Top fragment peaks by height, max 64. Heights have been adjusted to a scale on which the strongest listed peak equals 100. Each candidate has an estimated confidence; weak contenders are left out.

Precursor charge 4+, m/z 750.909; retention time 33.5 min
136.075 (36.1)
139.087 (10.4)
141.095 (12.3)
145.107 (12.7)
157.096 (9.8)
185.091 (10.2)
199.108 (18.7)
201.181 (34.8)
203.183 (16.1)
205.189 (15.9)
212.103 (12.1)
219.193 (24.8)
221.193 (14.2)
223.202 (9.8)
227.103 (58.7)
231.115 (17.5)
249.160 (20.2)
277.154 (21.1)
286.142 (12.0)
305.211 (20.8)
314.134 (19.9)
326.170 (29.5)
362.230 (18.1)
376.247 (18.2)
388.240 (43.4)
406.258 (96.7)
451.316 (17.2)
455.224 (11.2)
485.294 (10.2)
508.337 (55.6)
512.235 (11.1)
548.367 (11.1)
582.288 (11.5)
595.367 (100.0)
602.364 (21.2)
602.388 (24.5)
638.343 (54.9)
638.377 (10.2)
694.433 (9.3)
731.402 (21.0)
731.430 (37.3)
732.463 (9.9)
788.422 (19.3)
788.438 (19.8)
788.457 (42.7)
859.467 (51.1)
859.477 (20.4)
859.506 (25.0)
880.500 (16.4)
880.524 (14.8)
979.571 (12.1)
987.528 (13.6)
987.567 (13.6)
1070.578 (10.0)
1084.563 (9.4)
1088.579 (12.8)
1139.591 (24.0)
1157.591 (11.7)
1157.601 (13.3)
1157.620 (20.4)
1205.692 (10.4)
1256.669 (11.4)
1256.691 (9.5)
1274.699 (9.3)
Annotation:
451.316  y1 +K[+304.2054]
508.337  y2 +G
595.367  y3 +S
694.433  y4 +V
880.500  y6 +EG
979.571  y7 +V
406.258  b1 +[+304.2054]-T
602.388  b3 +PV
731.430  b4 +E
788.438  b5 +G
859.477  b6 +A
987.528  b7 +Q
1088.579  b8 +T
1274.699  b10 +SV
638.343  y10-NH3^2
485.294  b2-H2O
1070.578  b8-H2O
1157.601  b9-H2O
1256.669  b10-H2O
157.096  GV internal
185.091  SP internal
199.108  PE-CO internal
227.103  PE internal
249.160  YL-CO internal
277.154  YL internal
314.134  SPE internal
326.170  PVE internal
512.235  PEVEG internal
582.288  PVEGAQ internal
136.075  immonium Y
305.211  cleaved tag
Best candidate: [+304.2054]-TPVEGAQTSVYLASSPEVEGVSGK[+304.2054] (99%)
Modified residues: an iTRAQ 8-plex tag on the N-terminus and an iTRAQ 8-plex tag on K24
Molecular formula: C117[13C]14H214N32[15N]2O45
Share of listed intensity explained: 57%
Bond coverage: 14 of 23
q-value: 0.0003
Protein: 5'-nucleotidase, cytosolic IB (NT5C1B, A0ABI7X7T2)
Neutral mass: 2999.607 Da

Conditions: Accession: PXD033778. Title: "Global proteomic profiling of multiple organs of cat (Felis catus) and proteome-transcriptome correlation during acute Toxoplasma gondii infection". Sample organism: Felis catus. The sample: time: 7 days post-infection. Peptides were produced with trypsin as the protease. Recorded on TripleTOF 5600.